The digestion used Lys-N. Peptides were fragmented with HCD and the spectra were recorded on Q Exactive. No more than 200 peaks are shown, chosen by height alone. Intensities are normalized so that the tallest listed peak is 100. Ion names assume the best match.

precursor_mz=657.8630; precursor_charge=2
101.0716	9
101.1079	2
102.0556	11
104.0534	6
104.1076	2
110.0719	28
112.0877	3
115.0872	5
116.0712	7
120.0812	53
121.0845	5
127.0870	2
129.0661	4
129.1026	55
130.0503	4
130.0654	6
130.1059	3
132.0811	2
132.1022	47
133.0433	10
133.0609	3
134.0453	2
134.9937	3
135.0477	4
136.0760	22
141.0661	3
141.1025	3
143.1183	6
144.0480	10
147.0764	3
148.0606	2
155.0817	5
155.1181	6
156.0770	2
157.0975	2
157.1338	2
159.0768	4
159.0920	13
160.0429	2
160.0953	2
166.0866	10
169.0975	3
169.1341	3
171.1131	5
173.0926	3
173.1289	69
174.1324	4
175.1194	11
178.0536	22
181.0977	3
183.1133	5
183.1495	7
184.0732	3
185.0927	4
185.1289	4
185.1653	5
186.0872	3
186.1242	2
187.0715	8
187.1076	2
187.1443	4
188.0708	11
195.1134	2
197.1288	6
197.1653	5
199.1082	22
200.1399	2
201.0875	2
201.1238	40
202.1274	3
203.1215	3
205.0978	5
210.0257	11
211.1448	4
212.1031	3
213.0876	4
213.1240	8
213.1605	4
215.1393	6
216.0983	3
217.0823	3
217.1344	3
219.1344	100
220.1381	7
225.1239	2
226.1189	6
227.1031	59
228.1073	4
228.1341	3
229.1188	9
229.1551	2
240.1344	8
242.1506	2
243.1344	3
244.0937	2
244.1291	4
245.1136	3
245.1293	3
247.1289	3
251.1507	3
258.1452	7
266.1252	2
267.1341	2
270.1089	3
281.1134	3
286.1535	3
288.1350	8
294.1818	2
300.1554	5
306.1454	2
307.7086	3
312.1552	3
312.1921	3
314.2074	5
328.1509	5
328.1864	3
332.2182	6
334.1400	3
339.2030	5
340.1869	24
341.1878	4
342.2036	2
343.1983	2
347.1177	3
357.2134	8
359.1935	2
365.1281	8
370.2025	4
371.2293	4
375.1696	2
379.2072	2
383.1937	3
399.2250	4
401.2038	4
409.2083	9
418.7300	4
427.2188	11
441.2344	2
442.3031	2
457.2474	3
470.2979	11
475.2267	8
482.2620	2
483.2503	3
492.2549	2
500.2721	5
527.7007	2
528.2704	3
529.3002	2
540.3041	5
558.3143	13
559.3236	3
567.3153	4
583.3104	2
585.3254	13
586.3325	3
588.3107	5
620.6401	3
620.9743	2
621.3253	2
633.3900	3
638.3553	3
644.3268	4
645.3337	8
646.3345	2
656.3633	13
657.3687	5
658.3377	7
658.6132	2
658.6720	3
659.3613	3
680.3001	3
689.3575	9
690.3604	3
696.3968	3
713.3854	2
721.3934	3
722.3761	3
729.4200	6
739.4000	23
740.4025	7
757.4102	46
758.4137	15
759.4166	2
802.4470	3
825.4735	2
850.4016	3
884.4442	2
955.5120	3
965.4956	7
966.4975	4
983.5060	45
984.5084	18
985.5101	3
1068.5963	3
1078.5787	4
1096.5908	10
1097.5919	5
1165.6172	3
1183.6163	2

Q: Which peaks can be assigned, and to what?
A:
132.1022  y1+
219.1344  y2+
332.2182  y3+
558.3143  y5+
258.1452  b2+
357.2134  b3+
470.2979  b4+
585.3254  b5+
757.4102  b7+
379.2072  b7++
983.5060  b9+
492.2549  b9++
1096.5908  b10+
1183.6163  b11+
201.1238  y2-H2O+
314.2074  y3-H2O+
540.3041  y5-H2O+
240.1344  b2-H2O+
339.2030  b3-H2O+
340.1869  b3-NH3+
567.3153  b5-H2O+
638.3553  b6-H2O+
739.4000  b7-H2O+
370.2025  b7-H2O++
418.7300  b8-H2O++
965.4956  b9-H2O+
483.2503  b9-H2O++
1078.5787  b10-H2O+
1165.6172  b11-H2O+
583.3104  b11-H2O++
101.1079  a1+
442.3031  a4+
729.4200  a7+
955.5120  a9+
1068.5963  a10+
300.1554  int(LDA)
328.1509  int(TPE)
328.1864  int(VLD)
342.2036  int(EVL)
399.2250  int(VLDA)
401.2038  int(LDAT)
427.2188  int(PELS)
441.2344  int(TPEL)
102.0556  immonium E
202.1274  y2-H2O+ isotope
220.1381  y2+ isotope
341.1878  b3-NH3+ isotope
586.3325  b5+ isotope
740.4025  b7-H2O+ isotope
758.4137  b7+ isotope
759.4166  b7+ 2nd isotope
966.4975  b9-H2O+ isotope
984.5084  b9+ isotope
985.5101  b9+ 2nd isotope
1097.5919  b10+ isotope

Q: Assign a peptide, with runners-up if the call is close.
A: KEVLDATPELSI - 99%

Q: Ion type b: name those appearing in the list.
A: b2, b3, b4, b5, b7, b9, b10 and b11.